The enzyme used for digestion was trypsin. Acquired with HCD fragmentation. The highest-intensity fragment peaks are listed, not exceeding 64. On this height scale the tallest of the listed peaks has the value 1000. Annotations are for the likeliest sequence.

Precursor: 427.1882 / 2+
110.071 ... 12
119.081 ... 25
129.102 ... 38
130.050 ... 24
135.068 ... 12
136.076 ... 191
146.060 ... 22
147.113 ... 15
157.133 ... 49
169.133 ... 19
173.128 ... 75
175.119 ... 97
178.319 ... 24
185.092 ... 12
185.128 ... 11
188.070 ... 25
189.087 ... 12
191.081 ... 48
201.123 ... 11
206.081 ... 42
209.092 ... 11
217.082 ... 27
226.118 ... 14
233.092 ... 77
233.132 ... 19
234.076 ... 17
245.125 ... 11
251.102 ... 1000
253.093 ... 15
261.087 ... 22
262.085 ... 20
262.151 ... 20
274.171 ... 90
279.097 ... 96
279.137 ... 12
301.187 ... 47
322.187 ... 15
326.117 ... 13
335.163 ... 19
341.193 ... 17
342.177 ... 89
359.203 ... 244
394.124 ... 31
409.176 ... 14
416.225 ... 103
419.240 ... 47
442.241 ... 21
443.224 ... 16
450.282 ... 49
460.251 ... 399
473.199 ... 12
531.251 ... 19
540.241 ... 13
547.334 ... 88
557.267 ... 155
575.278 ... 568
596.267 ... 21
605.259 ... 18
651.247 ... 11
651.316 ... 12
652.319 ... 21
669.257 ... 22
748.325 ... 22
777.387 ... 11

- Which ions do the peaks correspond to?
  Imm-Y (136.08); y1 (175.12); internal PS (185.09); internal DT-CO (189.09); internal DT (217.08); y2-NH3 (245.13); a2 (251.10); b2-H2O (261.09); y2 (262.15); b2 (279.10); y5-H2O 2+ (279.14); y3-H2O (341.19); y3-NH3 (342.18); y3 (359.20); b3 (394.12); y4-H2O (442.24); y4-NH3 (443.22); y4 (460.25); y5-H2O (557.27); y5 (575.28)

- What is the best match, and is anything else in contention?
  DYDTPSR
How sure: high, 99%

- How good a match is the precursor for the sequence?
  The m/z should be 427.1880 in theory, so the error is +0.6 ppm.

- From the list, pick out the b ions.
  b2 and b3.

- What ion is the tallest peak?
  The peak at m/z 251.102 is assigned to a2, which represents the first 2 residues (DY), charge 1+, minus CO.